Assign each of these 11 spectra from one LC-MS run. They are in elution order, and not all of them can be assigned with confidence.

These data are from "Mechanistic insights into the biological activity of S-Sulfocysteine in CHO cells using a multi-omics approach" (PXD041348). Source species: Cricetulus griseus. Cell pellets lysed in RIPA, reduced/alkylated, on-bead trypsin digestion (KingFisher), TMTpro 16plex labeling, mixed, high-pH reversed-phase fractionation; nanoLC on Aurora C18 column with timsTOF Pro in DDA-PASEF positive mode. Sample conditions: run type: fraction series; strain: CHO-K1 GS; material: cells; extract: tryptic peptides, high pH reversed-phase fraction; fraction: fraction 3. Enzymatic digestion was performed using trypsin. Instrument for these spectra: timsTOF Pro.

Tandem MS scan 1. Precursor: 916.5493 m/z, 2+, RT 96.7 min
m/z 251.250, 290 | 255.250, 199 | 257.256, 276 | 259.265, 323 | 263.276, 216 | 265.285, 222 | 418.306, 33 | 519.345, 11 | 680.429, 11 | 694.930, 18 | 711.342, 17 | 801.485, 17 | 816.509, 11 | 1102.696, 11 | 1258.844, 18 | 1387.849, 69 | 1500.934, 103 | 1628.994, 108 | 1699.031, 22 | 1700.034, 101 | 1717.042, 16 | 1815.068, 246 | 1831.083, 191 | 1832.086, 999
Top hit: (tmtpro)-LTGIK(tmtpro)HELQAN
Confidence: 0.90
Molecular formula: C69[13C]14H140N18[15N]4O23; Calculated monoisotopic mass: 1831.0813 Da; Precursor error: +1.5 ppm; Bonds covered: 6 of 10; Peptide ends: one end was not made by the enzyme
Labelled peaks:
- 519.345: b2
- 711.342: y6
- 1387.849: b7
- 1500.934: b8
- 1628.994: b9
- 1700.034: b10
- 1832.086: prec

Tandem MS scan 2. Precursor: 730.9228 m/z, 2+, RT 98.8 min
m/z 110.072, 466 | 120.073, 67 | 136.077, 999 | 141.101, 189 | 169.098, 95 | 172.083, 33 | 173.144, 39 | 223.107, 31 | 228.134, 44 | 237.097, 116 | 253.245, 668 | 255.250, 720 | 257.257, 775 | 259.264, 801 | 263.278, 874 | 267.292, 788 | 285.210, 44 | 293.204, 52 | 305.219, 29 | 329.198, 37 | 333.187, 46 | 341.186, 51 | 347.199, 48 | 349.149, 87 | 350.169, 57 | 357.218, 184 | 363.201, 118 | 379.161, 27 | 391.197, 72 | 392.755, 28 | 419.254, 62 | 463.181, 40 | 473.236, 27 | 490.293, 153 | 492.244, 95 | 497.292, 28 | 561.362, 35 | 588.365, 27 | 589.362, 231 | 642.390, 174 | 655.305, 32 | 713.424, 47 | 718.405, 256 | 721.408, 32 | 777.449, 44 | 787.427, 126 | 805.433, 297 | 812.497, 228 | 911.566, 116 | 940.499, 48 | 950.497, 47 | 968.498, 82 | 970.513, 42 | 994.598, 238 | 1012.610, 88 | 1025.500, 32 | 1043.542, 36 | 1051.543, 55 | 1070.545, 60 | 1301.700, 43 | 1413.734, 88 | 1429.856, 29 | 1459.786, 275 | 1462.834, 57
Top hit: (tmtpro)-VTHAVVTVPAY
Confidence: 0.55
Next best: something unlisted (prob. 0.45)
Labelled peaks:
- 110.072: immonium H
- 136.077: immonium Y
- 350.169: y3
- 642.390: b3
- 713.424: b4
- 812.497: b5
- 911.566: b6
- 994.598: b7-H2O
- 1012.610: b7

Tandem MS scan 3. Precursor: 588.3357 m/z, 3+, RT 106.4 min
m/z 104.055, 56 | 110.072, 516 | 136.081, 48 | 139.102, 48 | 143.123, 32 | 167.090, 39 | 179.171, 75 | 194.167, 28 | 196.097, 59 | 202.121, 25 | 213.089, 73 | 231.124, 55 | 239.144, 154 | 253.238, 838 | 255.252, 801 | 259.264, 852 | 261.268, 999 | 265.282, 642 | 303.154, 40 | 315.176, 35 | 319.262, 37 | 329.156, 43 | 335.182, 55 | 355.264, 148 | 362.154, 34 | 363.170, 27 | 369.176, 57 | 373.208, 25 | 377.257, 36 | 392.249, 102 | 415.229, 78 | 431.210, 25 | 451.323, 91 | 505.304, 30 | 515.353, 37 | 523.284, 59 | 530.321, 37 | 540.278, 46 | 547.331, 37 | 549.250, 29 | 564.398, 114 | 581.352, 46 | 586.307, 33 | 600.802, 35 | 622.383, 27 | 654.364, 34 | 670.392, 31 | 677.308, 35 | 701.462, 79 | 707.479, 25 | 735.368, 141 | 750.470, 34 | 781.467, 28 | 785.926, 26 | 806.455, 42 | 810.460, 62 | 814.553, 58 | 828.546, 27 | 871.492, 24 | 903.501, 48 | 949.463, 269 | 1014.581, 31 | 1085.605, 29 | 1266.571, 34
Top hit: (tmtpro)-SMPDVDLHIK(tmtpro)
Confidence: 0.40
Next best: (tmtpro)-SMPDVDLHLK(tmtpro) (prob. 0.40); something unlisted (prob. 0.20)
Labelled peaks (best match):
- 104.055: immonium M
- 110.072: immonium H
- 392.249: b1
- 451.323: y1
- 523.284: b2
- 564.398: y2
- 701.462: y3
- 735.368: b4
- 814.553: y4
- 949.463: b6

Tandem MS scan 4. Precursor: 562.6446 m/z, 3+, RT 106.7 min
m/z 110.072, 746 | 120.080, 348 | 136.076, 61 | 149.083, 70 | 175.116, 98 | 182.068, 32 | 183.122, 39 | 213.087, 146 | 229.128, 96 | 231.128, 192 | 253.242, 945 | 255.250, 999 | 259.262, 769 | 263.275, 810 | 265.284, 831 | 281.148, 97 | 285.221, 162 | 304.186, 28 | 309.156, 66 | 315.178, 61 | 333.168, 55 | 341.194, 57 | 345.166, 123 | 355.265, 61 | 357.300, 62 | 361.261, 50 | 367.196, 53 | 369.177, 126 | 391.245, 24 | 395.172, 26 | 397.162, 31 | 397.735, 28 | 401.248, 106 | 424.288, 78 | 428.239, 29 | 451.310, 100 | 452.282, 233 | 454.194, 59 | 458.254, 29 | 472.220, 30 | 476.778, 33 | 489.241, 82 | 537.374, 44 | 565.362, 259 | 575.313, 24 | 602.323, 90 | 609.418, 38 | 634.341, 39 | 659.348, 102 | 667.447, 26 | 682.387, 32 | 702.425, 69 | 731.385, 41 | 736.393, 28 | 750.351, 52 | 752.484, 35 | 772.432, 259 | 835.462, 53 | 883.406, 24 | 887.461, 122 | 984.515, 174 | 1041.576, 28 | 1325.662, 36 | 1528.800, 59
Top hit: (tmtpro)-FLHPDLGLGGAER
Confidence: 0.99
Molecular formula: C70[13C]7H121N19[15N]2O21; Calculated monoisotopic mass: 1684.9221 Da; Precursor error: -6.0 ppm; Bonds covered: 9 of 12; Peptide ends: one end was not made by the enzyme
Labelled peaks:
- 110.072: immonium H
- 120.080: immonium F
- 175.116: y1
- 391.245: b4-H2O(2+)
- 424.288: a1
- 452.282: b1
- 472.220: y5-NH3
- 489.241: y5
- 537.374: a2
- 565.362: b2
- 602.323: y6
- 659.348: y7
- 702.425: b3
- 772.432: y8
- 887.461: y9
- 984.515: y10

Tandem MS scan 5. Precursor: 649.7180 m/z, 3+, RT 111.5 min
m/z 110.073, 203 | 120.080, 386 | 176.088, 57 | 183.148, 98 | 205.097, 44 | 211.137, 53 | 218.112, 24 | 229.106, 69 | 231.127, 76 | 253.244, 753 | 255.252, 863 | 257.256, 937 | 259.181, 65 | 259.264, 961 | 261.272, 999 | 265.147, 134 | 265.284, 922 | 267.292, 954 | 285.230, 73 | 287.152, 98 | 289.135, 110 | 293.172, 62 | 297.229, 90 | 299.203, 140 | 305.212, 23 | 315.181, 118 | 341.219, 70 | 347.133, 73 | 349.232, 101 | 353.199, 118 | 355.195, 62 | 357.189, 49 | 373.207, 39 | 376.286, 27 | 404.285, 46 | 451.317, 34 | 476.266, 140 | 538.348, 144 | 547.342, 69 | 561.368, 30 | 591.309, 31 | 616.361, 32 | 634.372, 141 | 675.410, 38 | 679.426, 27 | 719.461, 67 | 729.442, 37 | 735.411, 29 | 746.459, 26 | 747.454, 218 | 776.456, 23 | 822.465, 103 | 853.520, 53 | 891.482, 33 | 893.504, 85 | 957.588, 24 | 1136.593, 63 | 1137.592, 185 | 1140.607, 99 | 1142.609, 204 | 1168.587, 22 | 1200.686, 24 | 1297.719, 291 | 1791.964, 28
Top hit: (tmtpro)-LESLPLVDTHSK(tmtpro)
Confidence: 0.90
Molecular formula: C75[13C]14H149N17[15N]4O26; Calculated monoisotopic mass: 1946.1334 Da; Precursor error: -0.6 ppm; Bonds covered: 9 of 11; Peptide ends: one end was not made by the enzyme
Labelled peaks:
- 110.073: immonium H
- 305.212: intact tag
- 451.317: y1
- 538.348: y2
- 547.342: b2
- 616.361: b3-H2O
- 634.372: b3
- 675.410: y3
- 719.461: a4
- 729.442: b4-H2O
- 747.454: b4
- 776.456: y4
- 891.482: y5
- 957.588: b6
- 1200.686: y8

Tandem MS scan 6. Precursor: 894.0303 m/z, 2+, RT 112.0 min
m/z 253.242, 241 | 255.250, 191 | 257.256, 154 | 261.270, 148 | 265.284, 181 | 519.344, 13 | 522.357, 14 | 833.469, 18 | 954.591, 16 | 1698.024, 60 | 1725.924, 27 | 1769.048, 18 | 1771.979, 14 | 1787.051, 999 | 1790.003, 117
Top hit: (tmtpro)-TIAQDYGVLK(tmtpro)A
Confidence: 0.90
Molecular formula: C69[13C]14H137N15[15N]4O23; Calculated monoisotopic mass: 1786.0486 Da; Precursor error: -1.4 ppm; Bonds covered: 4 of 10; Peptide ends: one end was not made by the enzyme
Labelled peaks:
- 519.344: b2
- 522.357: y2
- 833.469: b5
- 954.591: y6
- 1698.024: b10
- 1787.051: prec

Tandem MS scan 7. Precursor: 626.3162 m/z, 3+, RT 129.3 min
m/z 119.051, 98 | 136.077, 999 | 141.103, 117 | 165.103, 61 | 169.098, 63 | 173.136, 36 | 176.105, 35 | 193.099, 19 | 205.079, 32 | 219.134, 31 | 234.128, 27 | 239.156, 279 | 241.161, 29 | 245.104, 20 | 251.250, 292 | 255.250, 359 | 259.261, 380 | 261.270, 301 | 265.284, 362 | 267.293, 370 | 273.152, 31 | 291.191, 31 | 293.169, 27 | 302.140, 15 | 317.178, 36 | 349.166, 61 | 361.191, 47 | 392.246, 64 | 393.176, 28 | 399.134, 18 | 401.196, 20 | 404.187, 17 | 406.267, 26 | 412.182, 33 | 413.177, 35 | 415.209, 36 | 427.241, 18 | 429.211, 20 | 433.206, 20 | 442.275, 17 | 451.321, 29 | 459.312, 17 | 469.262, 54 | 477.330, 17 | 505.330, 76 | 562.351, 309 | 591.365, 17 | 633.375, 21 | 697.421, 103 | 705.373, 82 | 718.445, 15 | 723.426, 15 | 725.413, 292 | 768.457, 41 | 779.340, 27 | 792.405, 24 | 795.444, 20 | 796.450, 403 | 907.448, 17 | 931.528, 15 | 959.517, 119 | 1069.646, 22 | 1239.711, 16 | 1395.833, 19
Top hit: (tmtpro)-SLGYAYVNFQQPAD
Confidence: 0.99
Molecular formula: C80[13C]7H126N18[15N]2O26; Calculated monoisotopic mass: 1875.9328 Da; Precursor error: -3.2 ppm; Bonds covered: 7 of 13; Peptide ends: one end was not made by the enzyme
Labelled peaks:
- 136.077: immonium Y
- 205.079: y2
- 392.246: b1
- 412.182: y4-H2O
- 477.330: a2
- 505.330: b2
- 562.351: b3
- 697.421: a4
- 725.413: b4
- 768.457: a5
- 796.450: b5
- 959.517: b6

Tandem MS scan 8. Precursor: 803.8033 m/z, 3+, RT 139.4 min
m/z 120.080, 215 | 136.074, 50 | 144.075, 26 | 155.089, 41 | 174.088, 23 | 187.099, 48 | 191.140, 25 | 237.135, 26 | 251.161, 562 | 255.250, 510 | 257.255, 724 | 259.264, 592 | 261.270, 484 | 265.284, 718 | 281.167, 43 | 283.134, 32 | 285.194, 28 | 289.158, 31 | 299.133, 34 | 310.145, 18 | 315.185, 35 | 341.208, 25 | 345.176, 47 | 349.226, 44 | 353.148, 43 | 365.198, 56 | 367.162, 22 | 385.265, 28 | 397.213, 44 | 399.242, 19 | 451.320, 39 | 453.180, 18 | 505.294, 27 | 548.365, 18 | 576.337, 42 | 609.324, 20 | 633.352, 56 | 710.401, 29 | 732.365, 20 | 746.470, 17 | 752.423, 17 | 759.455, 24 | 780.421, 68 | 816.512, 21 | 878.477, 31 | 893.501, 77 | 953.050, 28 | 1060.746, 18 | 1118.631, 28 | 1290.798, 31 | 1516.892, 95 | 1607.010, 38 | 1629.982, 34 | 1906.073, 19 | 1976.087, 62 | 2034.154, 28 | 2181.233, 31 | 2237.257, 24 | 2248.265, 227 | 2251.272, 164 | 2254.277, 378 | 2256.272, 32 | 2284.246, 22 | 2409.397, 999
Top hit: (tmtpro)-AEAGFLPETELLNLRK(tmtpro)
Confidence: 0.85
Next best: something unlisted (prob. 0.15)
Molecular formula: C97[13C]14H183N23[15N]4O31; Calculated monoisotopic mass: 2408.3924 Da; Precursor error: -1.8 ppm; Bonds covered: 7 of 15; Peptide ends: one end was not made by the enzyme
Labelled peaks:
- 120.080: immonium F
- 451.320: y1
- 505.294: b2
- 633.352: b4
- 752.423: a5
- 780.421: b5
- 893.501: b6
- 953.050: y14(2+)
- 1290.798: y8
- 1516.892: y10
- 1629.982: y11
- 2034.154: y15
- 2409.397: prec

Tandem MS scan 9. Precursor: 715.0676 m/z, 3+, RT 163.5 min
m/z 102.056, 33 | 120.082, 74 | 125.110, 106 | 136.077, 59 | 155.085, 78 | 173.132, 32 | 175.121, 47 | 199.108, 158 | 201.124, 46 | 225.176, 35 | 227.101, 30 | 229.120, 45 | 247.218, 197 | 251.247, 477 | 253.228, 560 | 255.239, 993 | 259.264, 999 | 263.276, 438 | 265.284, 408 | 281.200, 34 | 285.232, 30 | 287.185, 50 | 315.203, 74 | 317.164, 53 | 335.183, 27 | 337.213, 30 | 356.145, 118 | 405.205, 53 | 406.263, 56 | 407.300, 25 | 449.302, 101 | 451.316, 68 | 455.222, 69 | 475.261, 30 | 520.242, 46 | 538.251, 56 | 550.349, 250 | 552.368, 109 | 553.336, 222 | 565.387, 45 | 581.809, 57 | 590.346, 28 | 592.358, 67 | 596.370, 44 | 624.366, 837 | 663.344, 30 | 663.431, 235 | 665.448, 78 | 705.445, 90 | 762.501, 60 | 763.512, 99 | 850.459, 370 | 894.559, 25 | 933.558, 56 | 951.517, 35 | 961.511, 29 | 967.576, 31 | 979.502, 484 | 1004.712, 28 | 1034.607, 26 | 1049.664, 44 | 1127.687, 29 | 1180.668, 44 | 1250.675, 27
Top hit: (tmtpro)-TFAPEEIS(-h2o)AM(ox)VLTK(tmtpro)
Confidence: 0.80
Next best: something unlisted (prob. 0.20)
Labelled peaks:
- 102.056: immonium E
- 120.082: immonium F
- 356.145: int. PEE
- 406.263: b1
- 451.316: y1
- 538.251: int. PEEIS(-h2o)
- 552.368: y2
- 553.336: b2
- 596.370: a3
- 624.366: b3
- 665.448: y3
- 850.459: b5
- 961.511: b6-H2O
- 979.502: b6

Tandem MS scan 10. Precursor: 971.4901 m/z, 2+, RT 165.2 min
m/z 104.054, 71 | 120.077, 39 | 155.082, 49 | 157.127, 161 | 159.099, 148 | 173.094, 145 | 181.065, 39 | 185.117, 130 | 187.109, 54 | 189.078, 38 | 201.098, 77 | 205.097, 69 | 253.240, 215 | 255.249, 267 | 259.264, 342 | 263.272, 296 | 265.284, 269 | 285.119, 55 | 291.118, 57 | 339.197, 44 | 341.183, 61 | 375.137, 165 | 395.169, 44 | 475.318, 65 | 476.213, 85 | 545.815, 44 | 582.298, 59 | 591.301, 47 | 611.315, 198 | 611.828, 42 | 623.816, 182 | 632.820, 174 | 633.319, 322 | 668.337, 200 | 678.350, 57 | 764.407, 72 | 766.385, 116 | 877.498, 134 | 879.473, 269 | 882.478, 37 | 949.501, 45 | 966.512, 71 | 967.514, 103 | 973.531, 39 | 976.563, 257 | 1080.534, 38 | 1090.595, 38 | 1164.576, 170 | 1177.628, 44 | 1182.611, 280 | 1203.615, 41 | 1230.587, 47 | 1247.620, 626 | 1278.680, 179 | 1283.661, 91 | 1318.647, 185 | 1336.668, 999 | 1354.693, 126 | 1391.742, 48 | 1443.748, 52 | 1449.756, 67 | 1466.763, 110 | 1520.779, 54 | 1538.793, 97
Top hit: (tmtpro)-AVC(cam)MLSNTTAIAEAW
Confidence: 0.85
Next best: something unlisted (prob. 0.15)
Molecular formula: C78[13C]7H137N19[15N]2O26S2; Calculated monoisotopic mass: 1940.9661 Da; Precursor error: -0.2 ppm; Bonds covered: 6 of 14; Peptide ends: one end was not made by the enzyme
Labelled peaks:
- 104.054: immonium M
- 205.097: y1
- 475.318: b2
- 476.213: y4
- 766.385: b4
- 879.473: b5
- 966.512: b6
- 1164.576: b8-NH3
- 1466.763: b11
- 1520.779: b12-NH3

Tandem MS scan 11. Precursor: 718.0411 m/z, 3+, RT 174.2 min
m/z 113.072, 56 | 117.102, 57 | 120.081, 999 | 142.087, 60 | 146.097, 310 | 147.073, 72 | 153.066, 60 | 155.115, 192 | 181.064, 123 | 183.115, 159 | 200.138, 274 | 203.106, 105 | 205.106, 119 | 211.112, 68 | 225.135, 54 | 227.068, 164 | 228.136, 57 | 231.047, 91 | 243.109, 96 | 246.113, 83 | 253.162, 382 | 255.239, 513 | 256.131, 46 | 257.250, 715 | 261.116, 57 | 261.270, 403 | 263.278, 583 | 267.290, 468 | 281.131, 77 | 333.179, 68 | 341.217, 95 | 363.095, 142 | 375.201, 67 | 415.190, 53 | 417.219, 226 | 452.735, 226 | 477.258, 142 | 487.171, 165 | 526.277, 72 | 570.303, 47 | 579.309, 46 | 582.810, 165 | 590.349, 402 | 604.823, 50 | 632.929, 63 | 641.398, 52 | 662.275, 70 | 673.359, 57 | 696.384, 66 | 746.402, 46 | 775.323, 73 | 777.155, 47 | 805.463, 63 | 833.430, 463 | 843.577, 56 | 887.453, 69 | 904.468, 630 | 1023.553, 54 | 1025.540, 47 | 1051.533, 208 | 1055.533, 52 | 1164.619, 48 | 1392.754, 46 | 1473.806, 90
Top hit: (tmtpro)-GDLENAFLNLVQC(cam)IQN
Confidence: 0.90
Molecular formula: C87[13C]7H151N23[15N]2O30S; Calculated monoisotopic mass: 2151.0955 Da; Precursor error: +2.8 ppm; Bonds covered: 7 of 15; Peptide ends: one end was not made by the enzyme
Labelled peaks:
- 120.081: immonium F
- 243.109: y2-H2O
- 261.116: y2
- 341.217: int. LNL
- 375.201: int. FLN
- 477.258: b2
- 590.349: b3
- 833.430: b5
- 904.468: b6
- 1051.533: b7
- 1164.619: b8